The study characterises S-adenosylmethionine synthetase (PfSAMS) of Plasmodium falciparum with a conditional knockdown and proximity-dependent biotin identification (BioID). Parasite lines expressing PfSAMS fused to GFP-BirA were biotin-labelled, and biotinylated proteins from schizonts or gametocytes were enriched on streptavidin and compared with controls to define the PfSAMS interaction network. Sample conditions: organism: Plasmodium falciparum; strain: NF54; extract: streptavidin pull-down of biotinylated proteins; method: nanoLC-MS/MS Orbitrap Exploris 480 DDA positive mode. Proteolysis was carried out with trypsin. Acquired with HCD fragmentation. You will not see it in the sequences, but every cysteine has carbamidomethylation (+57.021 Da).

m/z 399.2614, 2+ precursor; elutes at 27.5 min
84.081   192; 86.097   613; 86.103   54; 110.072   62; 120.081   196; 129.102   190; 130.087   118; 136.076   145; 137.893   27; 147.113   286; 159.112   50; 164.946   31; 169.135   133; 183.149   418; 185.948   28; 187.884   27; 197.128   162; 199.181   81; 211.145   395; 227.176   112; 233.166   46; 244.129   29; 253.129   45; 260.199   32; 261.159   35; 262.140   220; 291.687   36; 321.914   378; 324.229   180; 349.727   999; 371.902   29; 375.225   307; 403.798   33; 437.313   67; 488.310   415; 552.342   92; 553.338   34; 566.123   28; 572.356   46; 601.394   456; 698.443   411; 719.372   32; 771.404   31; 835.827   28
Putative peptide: VPLILDK
Conf.: secure, 99%
Modified residues: none
Elemental formula: C38H68N8O10
Theoretical neutral mass: 796.5058 Da
Precursor mass error: +3.0 ppm
Matched intensity: 80%
Cleavages seen: 6 of 6
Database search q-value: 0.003
Order taken from the database: none
Marked peaks:
mz,ion
84.081,K-NH3 immonium
86.097,L/I immonium
129.102,y1-H2O
130.087,y1-NH3
147.113,y1
169.135,a2
183.149,internal PL-CO
197.128,b2
199.181,internal LI-CO
211.145,internal PL
227.176,internal LI
244.129,y2-H2O
262.140,y2
324.229,internal PLI
349.727,y6 2+
375.225,y3
437.313,internal PLIL
488.310,y4
552.342,internal PLILD
601.394,y5
698.443,y6